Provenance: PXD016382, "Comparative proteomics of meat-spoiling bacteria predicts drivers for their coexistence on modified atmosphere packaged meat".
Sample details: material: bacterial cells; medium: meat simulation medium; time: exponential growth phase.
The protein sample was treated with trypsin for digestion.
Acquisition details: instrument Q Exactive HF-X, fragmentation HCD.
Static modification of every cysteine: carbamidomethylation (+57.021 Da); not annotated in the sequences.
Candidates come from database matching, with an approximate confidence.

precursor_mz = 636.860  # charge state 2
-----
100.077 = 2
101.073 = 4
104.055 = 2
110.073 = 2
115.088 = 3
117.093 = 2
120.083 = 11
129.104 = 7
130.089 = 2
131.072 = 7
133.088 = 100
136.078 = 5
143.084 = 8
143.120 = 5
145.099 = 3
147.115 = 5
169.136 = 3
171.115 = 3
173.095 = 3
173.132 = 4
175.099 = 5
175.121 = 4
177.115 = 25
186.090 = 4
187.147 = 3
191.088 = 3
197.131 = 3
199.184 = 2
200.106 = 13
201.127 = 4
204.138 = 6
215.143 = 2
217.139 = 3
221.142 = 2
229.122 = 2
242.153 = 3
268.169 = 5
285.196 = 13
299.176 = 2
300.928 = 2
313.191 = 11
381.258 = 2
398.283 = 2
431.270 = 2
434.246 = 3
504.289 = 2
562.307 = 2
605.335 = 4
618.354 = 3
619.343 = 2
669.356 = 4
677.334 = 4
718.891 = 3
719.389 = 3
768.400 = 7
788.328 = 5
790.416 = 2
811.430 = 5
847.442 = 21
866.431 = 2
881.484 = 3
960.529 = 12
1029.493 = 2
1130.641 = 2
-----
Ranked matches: {"AAGLIGIDQWTK": "confident"}
Mods: none | Calculated monoisotopic mass: 1271.6874 Da | Intensity explained: 29% | Cleavages seen: 9 of 11 | Precursor neutral mass: 1271.705 Da | Residues whose order the peaks leave open: W10-T11
What each peak is:
847.442,y7
285.196,a4
200.106,b3
960.529,y8
313.191,b4
143.084,b2
129.104,y1-H2O
147.115,y1
677.334,y5
101.073,imm. Q
242.153,internal AGL
115.088,a2
434.246,y3
130.089,y1-NH3
790.416,y6
562.307,y4
1130.641,y10